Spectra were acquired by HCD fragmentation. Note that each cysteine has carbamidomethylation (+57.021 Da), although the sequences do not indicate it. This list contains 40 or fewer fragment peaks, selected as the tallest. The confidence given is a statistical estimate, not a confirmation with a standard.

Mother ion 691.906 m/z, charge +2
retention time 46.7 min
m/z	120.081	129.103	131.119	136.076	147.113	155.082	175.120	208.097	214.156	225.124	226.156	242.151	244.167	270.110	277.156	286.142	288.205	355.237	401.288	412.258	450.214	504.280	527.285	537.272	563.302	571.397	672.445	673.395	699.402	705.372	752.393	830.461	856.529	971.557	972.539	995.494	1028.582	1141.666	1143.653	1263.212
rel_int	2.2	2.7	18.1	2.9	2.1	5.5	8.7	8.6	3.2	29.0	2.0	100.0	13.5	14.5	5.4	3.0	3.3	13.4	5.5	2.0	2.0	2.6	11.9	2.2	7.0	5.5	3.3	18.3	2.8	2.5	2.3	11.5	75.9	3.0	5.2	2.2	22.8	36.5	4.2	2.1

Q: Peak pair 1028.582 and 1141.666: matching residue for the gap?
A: Peak-to-peak difference 113.084; matches leucine or isoleucine (L/I), residue mass 113.084.

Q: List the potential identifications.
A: LQLGDPSTGLLIR
Confidence: 99%

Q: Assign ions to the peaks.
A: y1 175.120, y2 288.205, y3 401.288, y5 571.397, y6 672.445, y8 856.529, y9 971.557, y10 1028.582, y11 1141.666, b2 242.151, b3 355.237, b4 412.258, b5 527.285, b2-NH3 225.124, a2 214.156, int. GDP 270.110, int. LGD 286.142

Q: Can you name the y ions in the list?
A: y1, y2, y3, y5, y6, y8, y9, y10 and y11.